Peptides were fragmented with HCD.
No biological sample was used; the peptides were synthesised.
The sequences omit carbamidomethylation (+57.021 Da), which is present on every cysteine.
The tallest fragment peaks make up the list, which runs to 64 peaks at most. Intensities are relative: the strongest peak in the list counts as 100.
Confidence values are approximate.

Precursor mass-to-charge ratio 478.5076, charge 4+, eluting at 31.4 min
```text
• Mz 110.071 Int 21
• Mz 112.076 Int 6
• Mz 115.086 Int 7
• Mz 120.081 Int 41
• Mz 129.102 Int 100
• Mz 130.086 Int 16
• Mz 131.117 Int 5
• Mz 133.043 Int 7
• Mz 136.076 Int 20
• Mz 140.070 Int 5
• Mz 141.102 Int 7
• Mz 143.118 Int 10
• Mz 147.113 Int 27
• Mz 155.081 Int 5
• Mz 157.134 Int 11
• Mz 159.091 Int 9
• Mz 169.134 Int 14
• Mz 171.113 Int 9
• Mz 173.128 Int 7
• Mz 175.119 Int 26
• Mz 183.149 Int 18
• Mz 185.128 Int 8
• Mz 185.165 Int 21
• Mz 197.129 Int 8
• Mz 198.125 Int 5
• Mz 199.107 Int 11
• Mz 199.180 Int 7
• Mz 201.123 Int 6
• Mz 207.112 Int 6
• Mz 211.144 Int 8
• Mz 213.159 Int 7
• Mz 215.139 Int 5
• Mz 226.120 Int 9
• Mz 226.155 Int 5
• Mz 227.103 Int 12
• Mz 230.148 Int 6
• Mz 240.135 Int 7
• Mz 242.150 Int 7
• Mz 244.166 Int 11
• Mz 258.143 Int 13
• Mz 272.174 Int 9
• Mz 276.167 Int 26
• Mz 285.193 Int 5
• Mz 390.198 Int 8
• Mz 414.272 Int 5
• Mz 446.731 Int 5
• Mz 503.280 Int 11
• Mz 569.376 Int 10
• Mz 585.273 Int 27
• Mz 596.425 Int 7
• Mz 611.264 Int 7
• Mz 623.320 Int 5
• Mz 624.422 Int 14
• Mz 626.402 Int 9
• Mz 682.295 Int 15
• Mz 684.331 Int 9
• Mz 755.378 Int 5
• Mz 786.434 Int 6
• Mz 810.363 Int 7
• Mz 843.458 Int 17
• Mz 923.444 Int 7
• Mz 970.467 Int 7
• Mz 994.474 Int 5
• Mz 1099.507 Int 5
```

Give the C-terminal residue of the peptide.
R = arginine.

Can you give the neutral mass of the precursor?
1910.001 Da, obtained as 4 × (m/z − 1.00728).

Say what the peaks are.
y1 +R = 175.12; y2 +T = 276.17; y5 +GHD = 585.27; y7 +AV = 755.38; y9 +TN = 970.47; y10 +E = 1099.51; b2 +VL = 213.16; a2 = 185.17; internal LATK = 414.27; imm H = 110.07; imm W = 159.09

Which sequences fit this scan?
1. VLATKIWETNAVGHDTR (confidence 0.99)

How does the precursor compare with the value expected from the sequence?
A theoretical m/z of 478.5075 puts the error at +0.1 ppm.

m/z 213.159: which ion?
The signal at m/z 213.159 corresponds to b2, namely the first 2 residues (VL), charge 1+.

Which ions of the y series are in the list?
y1, y2, y5, y7, y9 and y10.